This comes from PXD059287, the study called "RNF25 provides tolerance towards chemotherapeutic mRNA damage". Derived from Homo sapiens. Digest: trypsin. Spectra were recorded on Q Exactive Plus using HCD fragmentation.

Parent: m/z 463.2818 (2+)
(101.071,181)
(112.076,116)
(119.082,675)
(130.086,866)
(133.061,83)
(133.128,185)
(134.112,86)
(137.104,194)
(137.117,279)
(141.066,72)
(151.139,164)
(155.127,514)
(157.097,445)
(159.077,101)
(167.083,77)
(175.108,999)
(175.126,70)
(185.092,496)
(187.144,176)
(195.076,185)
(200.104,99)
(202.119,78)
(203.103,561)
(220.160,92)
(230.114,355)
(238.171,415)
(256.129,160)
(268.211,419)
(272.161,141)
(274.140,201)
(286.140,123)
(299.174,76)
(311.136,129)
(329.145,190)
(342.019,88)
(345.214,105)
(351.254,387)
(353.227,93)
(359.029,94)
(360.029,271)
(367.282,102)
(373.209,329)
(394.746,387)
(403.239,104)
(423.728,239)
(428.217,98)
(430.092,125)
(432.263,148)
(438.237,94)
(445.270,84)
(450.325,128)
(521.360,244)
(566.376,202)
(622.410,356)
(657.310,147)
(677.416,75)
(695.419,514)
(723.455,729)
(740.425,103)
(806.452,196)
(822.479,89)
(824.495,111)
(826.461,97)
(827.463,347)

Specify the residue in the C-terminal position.
Lysine (K)

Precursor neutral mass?
From (m/z − 1.00728) × 2 we get 924.549 Da.

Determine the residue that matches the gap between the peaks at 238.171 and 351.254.
The two peaks differ by 113.083; this matches leucine or isoleucine (L/I), residue mass 113.084.

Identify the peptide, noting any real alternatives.
TTTTAVISK[Label:2H(4)], 99%

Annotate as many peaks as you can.
151.139 y1 +K[Label:2H(4)] | 238.171 y2 +S | 351.254 y3 +I | 450.325 y4 +V | 521.360 y5 +A | 622.410 y6 +T | 723.455 y7 +T | 824.495 y8 +T | 203.103 b2 +TT | 133.128 y1-H2O | 134.112 y1-NH3 | 220.160 y2-H2O | 353.227 y7-H2O++ | 185.092 b2-H2O | 286.140 b3-H2O | 175.108 a2 | 256.129 internal-TTA-H2O | 272.161 internal-TAV | 274.140 internal-TTA | 373.209 internal-TTAV

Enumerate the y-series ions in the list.
y1, y2, y3, y4, y5, y6, y7 and y8.

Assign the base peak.
The annotation at m/z 175.108 is a2, which stands for the first 2 residues (TT), charge 1+, minus CO.

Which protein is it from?
Diphosphomevalonate decarboxylase (MVD, P53602), residues 50 to 58.

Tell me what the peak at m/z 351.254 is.
m/z 351.254 corresponds to y3, i.e. the last 3 residues (ISK), charge 1+.